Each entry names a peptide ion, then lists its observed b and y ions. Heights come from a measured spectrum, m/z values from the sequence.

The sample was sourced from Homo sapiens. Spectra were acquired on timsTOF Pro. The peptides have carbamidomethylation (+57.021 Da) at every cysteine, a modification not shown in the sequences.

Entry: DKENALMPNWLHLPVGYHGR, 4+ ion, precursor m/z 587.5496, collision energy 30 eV
[
244.11;24 b4(2+)
244.13;19 b2
369.20;93 y3
393.21;58 y7(2+)
449.75;33 y8(2+)
487.21;35 b4
518.28;52 y9(2+)
558.25;59 b5
574.82;36 y10(2+)
589.28;70 y5
600.28;38 b10(2+)
671.34;100 b6
688.35;38 y6
724.88;32 y12(2+)
773.41;79 y13(2+)
785.41;63 y7
802.38;19 b7
830.42;36 b14(2+)
838.93;53 y14(2+)
898.49;87 y8
908.46;54 b16(2+)
1013.47;23 b9
1035.55;33 y9
1148.63;9 y10
1334.71;24 y11
]

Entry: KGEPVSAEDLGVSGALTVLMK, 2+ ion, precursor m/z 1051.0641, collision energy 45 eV
[
278.15;47 y2
315.17;28 b3
391.24;44 y3
490.31;35 y4
511.29;100 b5
591.35;22 y5
598.32;40 b6
669.36;26 b7
798.40;43 b8
832.50;12 y8
913.43;20 b9
919.53;34 y9
1018.60;18 y10
1026.51;28 b10
1182.60;35 b12
1188.70;41 y12
]

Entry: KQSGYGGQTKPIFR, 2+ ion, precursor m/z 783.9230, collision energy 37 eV
[
257.16;59 b2
322.19;59 y2
344.19;66 b3
401.21;42 b4
532.32;100 y4
564.28;66 b5
660.42;48 y5
678.32;33 b7
761.47;59 y6
806.38;29 b8
907.43;62 b9
946.55;35 y8
1003.57;44 y9
1035.52;13 b10
1245.66;30 b12
1310.69;14 y12
1438.74;71 y13
]

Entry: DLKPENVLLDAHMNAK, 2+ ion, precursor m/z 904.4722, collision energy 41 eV
[
357.21;90 b3
454.27;74 b4
463.23;93 y4
583.31;100 b5
600.29;15 y5
671.33;84 y6
786.36;52 y7
796.42;27 b7
899.44;59 y8
909.50;15 b8
1012.52;52 y9
1022.59;14 b9
1111.59;44 y10
1137.61;44 b10
1208.65;14 b11
1225.64;15 y11
1451.73;70 y13
]

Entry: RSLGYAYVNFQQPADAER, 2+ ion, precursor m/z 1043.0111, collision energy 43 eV
[
375.20;100 y3
490.23;25 y4
561.26;64 y5
811.41;30 b7
1299.65;37 b11
]

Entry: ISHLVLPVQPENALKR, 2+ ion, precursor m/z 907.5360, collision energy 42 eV
[
338.18;27 b3
451.27;28 b4
550.33;100 b5
601.38;22 y5
663.42;73 b6
730.42;9 y6
827.47;10 y7
859.54;23 b8
955.53;14 y8
987.60;5 b9
1054.60;22 y9
1151.65;29 y10
1264.74;19 y11
]

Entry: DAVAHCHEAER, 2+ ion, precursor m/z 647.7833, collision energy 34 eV
[
286.14;81 b3
357.18;23 b4
375.20;88 y3
494.24;47 b5
504.24;69 y4
641.30;48 y5
654.27;40 b6
791.33;9 b7
801.33;100 y6
920.37;31 b8
938.39;55 y7
991.41;19 b9
1009.43;61 y8
]

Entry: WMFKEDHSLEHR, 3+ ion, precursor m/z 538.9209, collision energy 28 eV
[
312.18;85 y2
465.20;38 b3
511.74;62 y8(2+)
554.30;52 y4
575.78;75 y9(2+)
593.29;28 b4
641.34;60 y5
649.32;92 y10(2+)
652.29;25 b10(2+)
714.84;30 y11(2+)
720.82;100 b11(2+)
722.33;60 b5
778.40;34 y6
893.42;46 y7
1022.47;23 y8
]

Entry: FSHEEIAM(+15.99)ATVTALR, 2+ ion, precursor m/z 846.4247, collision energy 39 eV
[
359.24;23 y3
372.17;27 b3
460.29;57 y4
501.21;83 b4
559.36;11 y5
630.25;38 b5
660.40;37 y6
731.44;49 y7
743.34;65 b6
814.37;26 b7
878.48;24 y8
949.51;100 y9
961.41;66 b8
1032.45;46 b9
1062.60;29 y10
1191.64;56 y11
1320.68;24 y12
1333.61;41 b12
]